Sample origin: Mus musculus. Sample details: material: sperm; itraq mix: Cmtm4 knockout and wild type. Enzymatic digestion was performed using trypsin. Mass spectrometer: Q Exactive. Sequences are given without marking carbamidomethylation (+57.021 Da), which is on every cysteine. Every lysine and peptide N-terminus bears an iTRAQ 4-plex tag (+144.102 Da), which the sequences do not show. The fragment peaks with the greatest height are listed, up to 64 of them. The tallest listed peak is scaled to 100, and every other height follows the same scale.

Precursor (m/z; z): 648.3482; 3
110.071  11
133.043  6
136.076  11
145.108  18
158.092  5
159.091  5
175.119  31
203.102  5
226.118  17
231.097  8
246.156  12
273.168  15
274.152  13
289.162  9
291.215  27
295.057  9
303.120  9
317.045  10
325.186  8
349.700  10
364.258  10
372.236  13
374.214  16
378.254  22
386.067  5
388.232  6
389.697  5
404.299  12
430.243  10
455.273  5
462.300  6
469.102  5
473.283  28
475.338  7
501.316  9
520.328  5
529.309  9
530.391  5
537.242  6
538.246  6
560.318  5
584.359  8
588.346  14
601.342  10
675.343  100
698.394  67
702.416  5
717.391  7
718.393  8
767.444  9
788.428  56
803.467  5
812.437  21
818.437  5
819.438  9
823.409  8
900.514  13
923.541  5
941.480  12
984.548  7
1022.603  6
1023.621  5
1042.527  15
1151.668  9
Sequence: QVTSDLLTENPQVAQR
Match probability: 99%
Modifications: only the fixed ones
Calculated monoisotopic mass: 1942.0242 Da
Precursor error: -0.7 ppm
Matched intensity: 56%
Bonds covered: 13 of 15
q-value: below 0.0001
Source protein: RIB43A-like with coiled-coils protein 1 (Ribc1, Q9D0B8)
Position in protein: 247-262
Organism: Mus musculus
Observed mass: 1942.023 Da
Order not fixed by the main ion series: Q12-V13, A14-Q15
Peaks accounted for:
110.071  11 = n/a
133.043  6 = n/a
136.076  11 = n/a
145.108  18 = intact tag
158.092  5 = y1-NH3+
159.091  5 = n/a
175.119  31 = y1+
203.102  5 = int TE-CO
226.118  17 = int PQ
231.097  8 = int TE
246.156  12 = n/a
273.168  15 = b1+
274.152  13 = n/a
289.162  9 = n/a
291.215  27 = n/a
295.057  9 = n/a
303.120  9 = n/a
317.045  10 = n/a
325.186  8 = int PQV
349.700  10 = y6++
364.258  10 = n/a
372.236  13 = b2+
374.214  16 = y3+
378.254  22 = n/a
386.067  5 = n/a
388.232  6 = n/a
389.697  5 = n/a
404.299  12 = n/a
430.243  10 = n/a
455.273  5 = b3-H2O+
462.300  6 = n/a
469.102  5 = n/a
473.283  28 = b3+
475.338  7 = n/a
501.316  9 = n/a
520.328  5 = n/a
529.309  9 = n/a
530.391  5 = n/a
537.242  6 = n/a
538.246  6 = n/a
560.318  5 = b4+
584.359  8 = n/a
588.346  14 = n/a
601.342  10 = y5+
675.343  100 = b5+
698.394  67 = y6+
702.416  5 = n/a
717.391  7 = n/a
718.393  8 = n/a
767.444  9 = n/a
788.428  56 = b6+
803.467  5 = n/a
812.437  21 = y7+
818.437  5 = n/a
819.438  9 = n/a
823.409  8 = n/a
900.514  13 = n/a
923.541  5 = n/a
941.480  12 = y8+
984.548  7 = b8-H2O+
1022.603  6 = n/a
1023.621  5 = n/a
1042.527  15 = y9+
1151.668  9 = n/a